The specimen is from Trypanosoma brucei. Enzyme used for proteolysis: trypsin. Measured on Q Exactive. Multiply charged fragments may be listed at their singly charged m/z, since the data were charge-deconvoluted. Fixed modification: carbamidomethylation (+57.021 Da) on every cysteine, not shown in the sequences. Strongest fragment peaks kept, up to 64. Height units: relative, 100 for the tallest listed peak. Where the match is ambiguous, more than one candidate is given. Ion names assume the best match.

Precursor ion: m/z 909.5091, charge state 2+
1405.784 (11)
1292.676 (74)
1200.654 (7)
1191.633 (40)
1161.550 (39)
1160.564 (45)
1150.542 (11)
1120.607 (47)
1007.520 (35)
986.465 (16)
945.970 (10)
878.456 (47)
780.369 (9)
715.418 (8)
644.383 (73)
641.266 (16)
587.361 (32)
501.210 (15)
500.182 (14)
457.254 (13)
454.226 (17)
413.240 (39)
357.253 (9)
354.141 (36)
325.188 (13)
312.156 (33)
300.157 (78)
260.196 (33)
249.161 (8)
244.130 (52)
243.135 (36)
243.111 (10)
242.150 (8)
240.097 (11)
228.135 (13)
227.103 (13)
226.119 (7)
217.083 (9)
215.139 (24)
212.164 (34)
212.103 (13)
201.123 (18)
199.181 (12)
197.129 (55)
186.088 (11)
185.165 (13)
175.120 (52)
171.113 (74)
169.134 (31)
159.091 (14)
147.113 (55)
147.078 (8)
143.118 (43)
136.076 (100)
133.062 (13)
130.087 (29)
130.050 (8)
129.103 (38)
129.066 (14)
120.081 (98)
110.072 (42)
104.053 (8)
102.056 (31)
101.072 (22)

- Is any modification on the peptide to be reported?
  No, there is none to report.

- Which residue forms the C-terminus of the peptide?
  K (lysine).

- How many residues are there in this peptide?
  A total of 17 residues.

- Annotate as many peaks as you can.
  147.113 y1 +K, 260.196 y2 +L, 587.361 y5 +PMV, 644.383 y6 +G, 715.418 y7 +A, 1007.520 y9 +EY, 1120.607 y10 +L, 1191.633 y11 +A, 1292.676 y12 +T, 1405.784 y13 +L, 171.113 b2 +AV, 300.157 b3 +E, 413.240 b4 +L, 129.103 y1-H2O, 130.087 y1-NH3, 143.118 a2, 101.072 internal AG-CO, 129.066 internal AG, 197.129 internal LT-H2O, 215.139 internal LT, 226.119 internal AGP, 243.135 internal EL, 102.056 Imm-E, 104.053 Imm-M, 136.076 Imm-Y

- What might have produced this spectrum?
    AVELLTALEYAGPMVLK	0.99

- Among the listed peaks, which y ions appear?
  y1, y2, y5, y6, y7, y9, y10, y11, y12 and y13.